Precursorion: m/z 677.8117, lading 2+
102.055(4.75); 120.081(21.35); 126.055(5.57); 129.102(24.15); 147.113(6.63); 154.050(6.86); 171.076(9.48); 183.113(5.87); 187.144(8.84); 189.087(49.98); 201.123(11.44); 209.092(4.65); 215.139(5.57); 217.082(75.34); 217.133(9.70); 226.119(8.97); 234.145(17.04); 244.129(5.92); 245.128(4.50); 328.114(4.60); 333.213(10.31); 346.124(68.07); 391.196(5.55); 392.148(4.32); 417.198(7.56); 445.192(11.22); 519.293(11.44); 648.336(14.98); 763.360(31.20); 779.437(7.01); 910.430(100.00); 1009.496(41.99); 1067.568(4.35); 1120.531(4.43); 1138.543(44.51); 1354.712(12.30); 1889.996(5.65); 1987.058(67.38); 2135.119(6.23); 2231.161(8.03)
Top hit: SEEVFDEWVSK
ID confidence: 99%
Mods: none | Calculated mass: 1353.6089 Da | Precursor error: -0.0 ppm | Share of listed intensity explained: 73% | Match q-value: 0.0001 | Source protein: Oxysterol-binding protein-related protein 3 (OSBPL3, Q9H4L5) | Protein positions: 130-140 | Observed mass: 1353.609 Da | Residues whose order the peaks leave open: S1-E2
Marked peaks: Imm-E at 102.055, Imm-F at 120.081, y1-H2O at 129.102, y1 at 147.113, a2 at 189.087, b2 at 217.082, y2 at 234.145, b3-H2O at 328.114, y3 at 333.213, b3 at 346.124, int. FDE at 392.148, a4 at 417.198, b4 at 445.192, y4 at 519.293, y5 at 648.336, y6 at 763.360, y7 at 910.430, y8 at 1009.496, y9-H2O at 1120.531, y9 at 1138.543

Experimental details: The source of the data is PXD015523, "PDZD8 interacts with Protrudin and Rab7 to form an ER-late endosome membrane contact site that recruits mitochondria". The sample originates from Homo sapiens. The sample: strain: HCT116; material: cells; treatment: DSP crosslinking; extract: immunoprecipitation, on-bead tryptic digest. For digestion, trypsin was used. Source instrument: Q Exactive Plus. Note that fragments of known charge are reported as if singly charged.